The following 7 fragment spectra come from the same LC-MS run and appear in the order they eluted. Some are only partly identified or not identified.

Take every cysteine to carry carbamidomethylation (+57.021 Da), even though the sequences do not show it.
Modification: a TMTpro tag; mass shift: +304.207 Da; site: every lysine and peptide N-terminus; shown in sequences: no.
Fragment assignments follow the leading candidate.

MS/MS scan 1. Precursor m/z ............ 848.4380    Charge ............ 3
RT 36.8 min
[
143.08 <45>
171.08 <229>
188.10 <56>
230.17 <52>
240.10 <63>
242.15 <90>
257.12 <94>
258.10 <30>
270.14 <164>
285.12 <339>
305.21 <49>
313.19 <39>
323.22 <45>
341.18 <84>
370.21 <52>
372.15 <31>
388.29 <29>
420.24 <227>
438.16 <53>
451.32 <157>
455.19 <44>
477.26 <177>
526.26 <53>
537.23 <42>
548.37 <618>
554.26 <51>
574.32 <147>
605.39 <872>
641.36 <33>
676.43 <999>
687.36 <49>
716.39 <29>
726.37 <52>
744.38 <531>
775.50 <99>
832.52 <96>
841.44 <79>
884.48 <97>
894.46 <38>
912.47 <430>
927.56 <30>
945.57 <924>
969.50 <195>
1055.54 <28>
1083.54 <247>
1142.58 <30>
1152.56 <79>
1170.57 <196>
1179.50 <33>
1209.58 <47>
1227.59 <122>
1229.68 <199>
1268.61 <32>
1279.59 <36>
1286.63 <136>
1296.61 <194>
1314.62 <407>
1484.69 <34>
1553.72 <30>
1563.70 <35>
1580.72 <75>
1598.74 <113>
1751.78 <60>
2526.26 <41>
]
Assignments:
451.32	y1 +K
548.37	y2 +P
605.39	y3 +G
676.43	y4 +A
775.50	y5 +V
832.52	y6 +G
945.57	y7 +P(+15.99)
1229.68	y10 +P(+15.99)GN
420.24	b1 +D
477.26	b2 +G
574.32	b3 +P
687.36	b4 +P(+15.99)
744.38	b5 +G
841.44	b6 +P
912.47	b7 +A
969.50	b8 +G
1083.54	b9 +N
1170.57	b10 +S
1227.59	b11 +G
1314.62	b12 +S
1484.69	b14 +P(+15.99)G
1598.74	b15 +N
726.37	b5-H2O
894.46	b7-H2O
1152.56	b10-H2O
1209.58	b11-H2O
1296.61	b12-H2O
1580.72	b15-H2O
1751.78	b17-NH3
716.39	a5
884.48	a7
1055.54	a9
1142.58	a10
1286.63	a12
143.08	int(P(+15.99)G-CO)
171.08	int(P(+15.99)G)
270.14	int(P(+15.99)GV)
285.12	int(P(+15.99)GN)
341.18	int(P(+15.99)GVA)
372.15	int(SP(+15.99)GN)
455.19	int(P(+15.99)GNP(+15.99)G)
554.26	int(P(+15.99)GNP(+15.99)GV)
305.21	whole tag
Sequence: DGPP(+15.99)GPAGNSGSP(+15.99)GNP(+15.99)GVAGPK
Estimated confidence: moderate, 75%
Close rivals: other (very weak, 25%)

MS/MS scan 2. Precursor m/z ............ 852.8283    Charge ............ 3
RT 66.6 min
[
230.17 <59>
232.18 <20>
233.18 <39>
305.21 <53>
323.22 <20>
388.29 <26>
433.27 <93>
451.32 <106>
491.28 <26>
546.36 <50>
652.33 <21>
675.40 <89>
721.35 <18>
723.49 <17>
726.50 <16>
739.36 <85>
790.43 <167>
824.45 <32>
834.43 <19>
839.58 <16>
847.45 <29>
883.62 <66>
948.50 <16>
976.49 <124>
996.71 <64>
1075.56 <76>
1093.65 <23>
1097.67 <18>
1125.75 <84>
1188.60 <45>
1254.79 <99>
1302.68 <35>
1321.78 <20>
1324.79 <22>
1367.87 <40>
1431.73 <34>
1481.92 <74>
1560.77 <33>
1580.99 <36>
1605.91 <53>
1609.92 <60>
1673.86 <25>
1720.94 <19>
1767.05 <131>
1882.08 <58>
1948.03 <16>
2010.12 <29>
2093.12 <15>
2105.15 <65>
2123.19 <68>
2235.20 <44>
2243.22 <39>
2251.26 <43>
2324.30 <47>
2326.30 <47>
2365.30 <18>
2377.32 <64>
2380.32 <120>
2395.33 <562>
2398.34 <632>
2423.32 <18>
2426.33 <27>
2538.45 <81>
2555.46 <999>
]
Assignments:
451.32	y1 +K
883.62	y2 +K
996.71	y3 +L
1125.75	y4 +E
1254.79	y5 +E
1367.87	y6 +I
1481.92	y7 +N
1580.99	y8 +V
1767.05	y10 +GE
1882.08	y11 +N(+0.98)
433.27	b1 +Q
546.36	b2 +L
675.40	b3 +E
790.43	b4 +N(+0.98)
847.45	b5 +G
976.49	b6 +E
1075.56	b7 +V
1302.68	b9 +NI
1431.73	b10 +E
1560.77	b11 +E
1673.86	b12 +L
948.50	a6
305.21	whole tag
Sequence: QLEN(+0.98)GEVNIEELKK
Estimated confidence: very strong, 99%

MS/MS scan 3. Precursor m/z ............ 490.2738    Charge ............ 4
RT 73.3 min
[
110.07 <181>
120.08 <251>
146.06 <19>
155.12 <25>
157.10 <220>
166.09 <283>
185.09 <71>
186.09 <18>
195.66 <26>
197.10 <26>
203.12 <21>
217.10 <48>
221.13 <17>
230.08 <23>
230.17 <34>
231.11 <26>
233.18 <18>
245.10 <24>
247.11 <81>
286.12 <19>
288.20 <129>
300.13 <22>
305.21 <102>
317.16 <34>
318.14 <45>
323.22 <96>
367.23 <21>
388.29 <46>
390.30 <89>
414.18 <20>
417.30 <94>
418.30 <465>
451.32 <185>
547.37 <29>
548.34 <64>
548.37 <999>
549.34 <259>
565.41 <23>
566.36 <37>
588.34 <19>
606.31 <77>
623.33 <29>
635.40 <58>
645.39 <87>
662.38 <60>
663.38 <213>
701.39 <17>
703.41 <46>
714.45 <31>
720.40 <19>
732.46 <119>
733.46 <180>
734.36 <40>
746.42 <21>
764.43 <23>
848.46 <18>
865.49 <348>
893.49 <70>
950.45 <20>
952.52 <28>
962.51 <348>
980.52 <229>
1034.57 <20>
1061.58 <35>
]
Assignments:
451.32	y1 +K
548.37	y2 +P
635.40	y3 +S
732.46	y4 +P
418.30	b1 +I
549.34	b2 +M
663.38	b3 +N
764.43	b4 +T
980.52	b6 +FS(-18.01)
714.45	y4-H2O
746.42	b4-H2O
893.49	b5-H2O
962.51	b6-H2O
1061.58	b7-H2O
390.30	a1
952.52	a6
157.10	int(PS-CO)
185.09	int(PS)
217.10	int(FS(-18.01))
245.10	int(M(+15.99)P)
247.11	int(VM(+15.99))
300.13	int(TFS(-18.01)-H2O)
318.14	int(TFS(-18.01))
120.08	imm F
305.21	whole tag
Sequence: IMNTFS(-18.01)VM(+15.99)PSPK
Estimated confidence: moderate, 70%
Close rivals: IMNT(-18.01)FSVM(+15.99)PSPK (very weak, 15%); other (very weak, 15%)
The peaks do not settle the modification site.

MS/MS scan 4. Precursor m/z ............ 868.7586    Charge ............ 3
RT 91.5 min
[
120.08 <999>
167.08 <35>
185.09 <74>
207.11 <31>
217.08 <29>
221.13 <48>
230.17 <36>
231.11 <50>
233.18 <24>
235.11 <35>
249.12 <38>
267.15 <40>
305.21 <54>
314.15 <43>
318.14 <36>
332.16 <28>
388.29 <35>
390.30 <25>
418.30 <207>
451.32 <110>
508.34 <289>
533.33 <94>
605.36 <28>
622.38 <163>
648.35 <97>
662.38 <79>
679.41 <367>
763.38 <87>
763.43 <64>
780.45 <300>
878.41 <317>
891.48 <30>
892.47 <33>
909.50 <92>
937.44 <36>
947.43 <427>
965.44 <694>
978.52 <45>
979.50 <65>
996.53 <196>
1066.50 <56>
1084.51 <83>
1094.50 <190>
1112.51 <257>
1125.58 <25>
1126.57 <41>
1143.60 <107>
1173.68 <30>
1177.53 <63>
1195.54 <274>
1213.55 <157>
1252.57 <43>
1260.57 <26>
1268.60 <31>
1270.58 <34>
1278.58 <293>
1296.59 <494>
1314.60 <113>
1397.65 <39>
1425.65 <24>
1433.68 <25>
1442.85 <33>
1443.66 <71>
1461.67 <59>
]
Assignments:
451.32	y1 +K
508.34	y2 +G
622.38	y3 +N
679.41	y4 +G
780.45	y5 +T
909.50	y6 +E
996.53	y7 +S
1143.60	y8 +F
418.30	b1 +I
533.33	b2 +N(+0.98)
648.35	b3 +D
763.38	b4 +D
878.41	b5 +D
965.44	b6 +S
1112.51	b7 +F
1213.55	b8 +T
1314.60	b9 +T
1461.67	b10 +F
605.36	y3-NH3
662.38	y4-NH3
763.43	y5-NH3
891.48	y6-H2O
892.47	y6-NH3
978.52	y7-H2O
979.50	y7-NH3
1125.58	y8-H2O
1126.57	y8-NH3
947.43	b6-H2O
1094.50	b7-H2O
1195.54	b8-H2O
1296.59	b9-H2O
1443.66	b10-H2O
390.30	a1
937.44	a6
1084.51	a7
1433.68	a10
207.11	int(SF-CO)
217.08	int(SE)
221.13	int(FT-CO)
231.11	int(FT-H2O)
235.11	int(SF)
249.12	int(FT)
120.08	imm F
305.21	whole tag
Sequence: IN(+0.98)DDDSFTTFFSETGNGK
Estimated confidence: very strong, 99%

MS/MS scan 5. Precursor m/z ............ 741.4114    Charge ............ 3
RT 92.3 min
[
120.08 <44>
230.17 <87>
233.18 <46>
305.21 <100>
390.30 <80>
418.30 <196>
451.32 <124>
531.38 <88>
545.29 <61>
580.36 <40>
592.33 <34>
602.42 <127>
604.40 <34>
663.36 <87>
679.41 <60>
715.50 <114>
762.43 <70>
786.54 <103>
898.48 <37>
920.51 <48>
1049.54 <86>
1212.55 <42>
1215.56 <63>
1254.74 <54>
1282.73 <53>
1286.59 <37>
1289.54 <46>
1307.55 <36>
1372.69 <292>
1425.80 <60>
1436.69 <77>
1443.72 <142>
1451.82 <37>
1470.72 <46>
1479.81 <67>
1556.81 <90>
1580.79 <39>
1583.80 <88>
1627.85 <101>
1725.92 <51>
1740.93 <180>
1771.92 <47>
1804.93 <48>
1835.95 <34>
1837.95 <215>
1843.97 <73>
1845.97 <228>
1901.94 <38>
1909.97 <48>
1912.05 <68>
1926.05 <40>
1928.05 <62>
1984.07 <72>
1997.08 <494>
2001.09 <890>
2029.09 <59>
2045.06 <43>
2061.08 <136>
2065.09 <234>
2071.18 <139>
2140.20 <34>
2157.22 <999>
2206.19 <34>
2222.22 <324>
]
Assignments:
451.32	y1 +K
679.41	y3 +PM
1436.69	y9
1804.93	y13
418.30	b1 +I
531.38	b2 +L
602.42	b3 +A
715.50	b4 +L
786.54	b5 +A
1282.73	b9
1372.69	y9-CH4SO
1443.72	y10-CH4SO
1556.81	y11-CH4SO
1627.85	y12-CH4SO
1740.93	y13-CH4SO
1479.81	b11-CH4SO
390.30	a1
1254.74	a9
2222.22	parent
120.08	imm F
305.21	whole tag
Sequence: ILALAPTFEM(+15.99)NPMK + a sodium ion in place of a proton (+21.982 Da) (site open)
Estimated confidence: strong, 90%

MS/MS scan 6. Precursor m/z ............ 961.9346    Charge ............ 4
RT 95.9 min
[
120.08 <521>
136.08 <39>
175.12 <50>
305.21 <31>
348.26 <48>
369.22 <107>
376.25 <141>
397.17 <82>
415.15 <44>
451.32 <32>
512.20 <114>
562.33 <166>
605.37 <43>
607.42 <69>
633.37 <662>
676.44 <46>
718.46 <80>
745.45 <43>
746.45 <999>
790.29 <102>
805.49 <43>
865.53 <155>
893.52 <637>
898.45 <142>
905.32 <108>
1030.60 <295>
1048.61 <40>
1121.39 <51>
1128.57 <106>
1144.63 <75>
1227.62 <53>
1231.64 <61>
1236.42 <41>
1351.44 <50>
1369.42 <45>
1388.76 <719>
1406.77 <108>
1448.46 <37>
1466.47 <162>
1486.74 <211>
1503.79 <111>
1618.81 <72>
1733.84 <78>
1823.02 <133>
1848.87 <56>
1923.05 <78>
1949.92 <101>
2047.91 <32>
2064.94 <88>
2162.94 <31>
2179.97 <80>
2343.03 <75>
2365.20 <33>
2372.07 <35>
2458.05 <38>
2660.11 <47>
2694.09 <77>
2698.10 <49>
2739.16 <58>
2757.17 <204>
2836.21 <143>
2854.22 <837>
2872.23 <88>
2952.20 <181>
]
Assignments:
175.12	y1 +R
607.42	y2 +K
1128.57	y6
1486.74	y9 +PFN
2162.94	y15
2952.20	y22
376.25	b1 +A
562.33	b2 +W
633.37	b3 +A
746.45	b4 +L
893.52	b5 +F
676.44	y3-H3PO4
805.49	y4-H3PO4
1030.60	y6-H3PO4
1144.63	y7-H3PO4
1388.76	y9-H3PO4
1503.79	y10-H3PO4
1618.81	y11-H3PO4
1733.84	y12-H3PO4
1848.87	y13-H3PO4
1949.92	y14-H3PO4
2064.94	y15-H3PO4
2179.97	y16-H3PO4
2343.03	y17-H3PO4
2458.05	y18-H3PO4
2660.11	y20-H3PO4
2757.17	y21-H3PO4
2854.22	y22-H3PO4
348.26	a1
605.37	a3
718.46	a4
865.53	a5
397.17	int(PPSD)
415.15	int(PSDD)
512.20	int(PPSDD)
120.08	imm F
136.08	imm Y
305.21	whole tag
Sequence: AWALFPPSDDYDDTDDDDPFNPQES(+79.97)KR
Estimated confidence: very strong, 99%

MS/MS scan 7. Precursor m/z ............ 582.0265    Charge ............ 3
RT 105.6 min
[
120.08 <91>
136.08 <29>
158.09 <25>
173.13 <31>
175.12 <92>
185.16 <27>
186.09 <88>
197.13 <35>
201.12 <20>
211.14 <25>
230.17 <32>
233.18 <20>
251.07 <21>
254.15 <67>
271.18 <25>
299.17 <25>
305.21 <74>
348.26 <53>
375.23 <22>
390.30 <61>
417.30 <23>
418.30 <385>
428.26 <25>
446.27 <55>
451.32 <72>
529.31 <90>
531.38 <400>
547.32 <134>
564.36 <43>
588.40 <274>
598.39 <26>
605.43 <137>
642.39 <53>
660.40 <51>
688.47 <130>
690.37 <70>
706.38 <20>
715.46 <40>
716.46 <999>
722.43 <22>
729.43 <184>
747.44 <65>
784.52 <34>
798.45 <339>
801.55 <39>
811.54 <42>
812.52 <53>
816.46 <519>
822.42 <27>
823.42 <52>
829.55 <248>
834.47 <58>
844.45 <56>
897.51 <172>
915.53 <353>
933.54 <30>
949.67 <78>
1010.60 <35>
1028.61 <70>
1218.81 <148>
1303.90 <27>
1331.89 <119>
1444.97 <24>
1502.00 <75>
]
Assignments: no assignments
Sequence: not identified

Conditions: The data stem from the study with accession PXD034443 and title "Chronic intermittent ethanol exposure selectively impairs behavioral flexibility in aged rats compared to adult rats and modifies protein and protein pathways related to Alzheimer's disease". The sample was taken from Rattus norvegicus. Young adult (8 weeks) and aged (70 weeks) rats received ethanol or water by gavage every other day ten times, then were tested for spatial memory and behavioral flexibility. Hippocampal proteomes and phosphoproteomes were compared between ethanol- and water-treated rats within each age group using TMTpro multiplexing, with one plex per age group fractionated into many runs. Sample details: material: hippocampus; time: aged (70 weeks old at start); tmt mix: ethanol gavage and water gavage rats; fraction: 20. The peptides come from proteins digested with trypsin. Measurements were performed with Q Exactive HF as the instrument.